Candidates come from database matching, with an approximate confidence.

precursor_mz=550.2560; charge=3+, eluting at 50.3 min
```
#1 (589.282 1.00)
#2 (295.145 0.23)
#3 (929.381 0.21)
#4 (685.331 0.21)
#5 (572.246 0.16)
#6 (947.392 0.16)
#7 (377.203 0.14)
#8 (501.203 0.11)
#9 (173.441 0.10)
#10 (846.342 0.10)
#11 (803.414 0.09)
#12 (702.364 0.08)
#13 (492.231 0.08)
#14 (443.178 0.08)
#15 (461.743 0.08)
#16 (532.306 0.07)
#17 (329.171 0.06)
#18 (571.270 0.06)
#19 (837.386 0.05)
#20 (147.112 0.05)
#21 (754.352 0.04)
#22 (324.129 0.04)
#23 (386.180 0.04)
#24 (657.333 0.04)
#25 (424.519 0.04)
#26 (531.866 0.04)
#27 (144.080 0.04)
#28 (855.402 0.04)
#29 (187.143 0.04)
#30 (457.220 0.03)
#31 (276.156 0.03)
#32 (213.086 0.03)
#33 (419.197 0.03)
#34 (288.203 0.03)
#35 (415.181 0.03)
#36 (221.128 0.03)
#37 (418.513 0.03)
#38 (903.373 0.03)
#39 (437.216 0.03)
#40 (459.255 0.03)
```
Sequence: TFHADIC(+58.01)TLPDTEK
Estimated probability: 99%
Formula: C71H109N17O26S | Theoretical neutral mass: 1647.7450 Da | Precursor error: +0.7 ppm | Cleavages seen: 11 of 13 | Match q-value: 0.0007 | Species: Bos taurus | Termini: one end was not made by the enzyme
Annotation:
  147.112 y1+
  213.086 internal PD
  221.128 a2+
  276.156 y2+
  295.145 y5++
  324.129 internal HAD
  377.203 y3+
  386.180 b3+
  437.216 internal HADI
  443.178 internal PDTE
  457.220 b4+
  492.231 y4+
  571.270 y5-H2O+
  572.246 b5+
  589.282 y5+
  657.333 a6+
  685.331 b6+
  702.364 y6+
  803.414 y7+
  846.342 b7+
  929.381 b8-H2O+
  947.392 b8+

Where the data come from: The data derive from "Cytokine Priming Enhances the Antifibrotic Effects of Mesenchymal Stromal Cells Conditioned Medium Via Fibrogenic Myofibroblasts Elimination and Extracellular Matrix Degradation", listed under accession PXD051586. This sample is of Homo sapiens origin. Experimental condition: strain: adipose-derived mesenchymal stromal cells; material: conditioned medium; treatment: none (resting); extract: proteins retained on 3 kDa filter. The peptides result from digestion with trypsin. The instrument in this experiment was Orbitrap Fusion.